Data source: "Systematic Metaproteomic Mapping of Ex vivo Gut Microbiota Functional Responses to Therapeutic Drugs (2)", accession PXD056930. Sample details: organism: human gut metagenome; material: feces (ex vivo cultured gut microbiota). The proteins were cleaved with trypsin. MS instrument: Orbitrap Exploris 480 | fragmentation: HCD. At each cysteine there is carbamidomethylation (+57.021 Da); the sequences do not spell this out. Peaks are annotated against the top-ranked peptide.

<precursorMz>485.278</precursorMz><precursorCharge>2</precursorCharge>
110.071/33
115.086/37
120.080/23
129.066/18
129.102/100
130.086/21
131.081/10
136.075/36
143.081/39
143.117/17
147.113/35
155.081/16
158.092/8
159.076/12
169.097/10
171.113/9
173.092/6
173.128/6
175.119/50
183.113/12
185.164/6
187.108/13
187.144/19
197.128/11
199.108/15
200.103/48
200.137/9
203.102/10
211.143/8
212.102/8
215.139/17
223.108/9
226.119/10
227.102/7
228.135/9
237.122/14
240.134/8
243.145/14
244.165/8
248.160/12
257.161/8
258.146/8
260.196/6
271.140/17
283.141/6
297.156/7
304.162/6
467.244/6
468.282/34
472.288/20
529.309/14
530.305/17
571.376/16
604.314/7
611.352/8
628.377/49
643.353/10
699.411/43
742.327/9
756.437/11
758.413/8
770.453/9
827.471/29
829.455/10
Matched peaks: 203.102 y2 +PS; 472.288 y4 +IR; 628.377 y6 +GV; 699.411 y7 +A; 770.453 y8 +A; 827.471 y9 +G; 143.081 b2 +AA; 200.103 b3 +G; 271.140 b4 +A; 611.352 b8; 115.086 a2; 243.145 a4; 228.135 int. AGV
Shortlist:
- AAGAAGVIRPS - 99%
Elemental formula: C41H72N14O13
Calculated mass: 968.5403 Da
Matched intensity: 30%
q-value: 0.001
Precursor neutral mass: 968.541 Da
Peptide ends: one end was not made by the enzyme
Residues whose order the peaks leave open: G6-V7, P10-S11